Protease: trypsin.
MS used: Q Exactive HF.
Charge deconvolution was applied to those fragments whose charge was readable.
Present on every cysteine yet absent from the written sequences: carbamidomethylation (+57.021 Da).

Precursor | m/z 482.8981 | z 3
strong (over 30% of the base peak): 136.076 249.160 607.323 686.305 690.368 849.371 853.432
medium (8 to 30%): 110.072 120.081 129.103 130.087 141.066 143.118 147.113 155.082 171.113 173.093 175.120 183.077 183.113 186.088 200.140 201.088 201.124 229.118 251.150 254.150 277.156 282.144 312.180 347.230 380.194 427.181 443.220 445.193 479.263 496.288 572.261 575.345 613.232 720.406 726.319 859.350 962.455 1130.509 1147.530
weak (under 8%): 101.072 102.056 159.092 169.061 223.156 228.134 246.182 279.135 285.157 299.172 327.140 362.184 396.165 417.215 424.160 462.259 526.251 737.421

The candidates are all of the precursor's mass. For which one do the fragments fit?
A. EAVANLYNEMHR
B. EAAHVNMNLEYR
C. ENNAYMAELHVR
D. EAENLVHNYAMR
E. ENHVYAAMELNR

(A)

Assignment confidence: 99%
Ion assignments:
ion	m/z
a1	102.056
immonium H	110.072
immonium Y	136.076
a2	173.093
y1	175.120
b2-H2O	183.077
b2	201.088
b3-H2O	282.144
internal VAN	285.157
internal ANL	299.172
y2	312.180
y3	443.220
y4	572.261
y5	686.305
y6	849.371
y7	962.455
y9-NH3	1130.509
y9	1147.530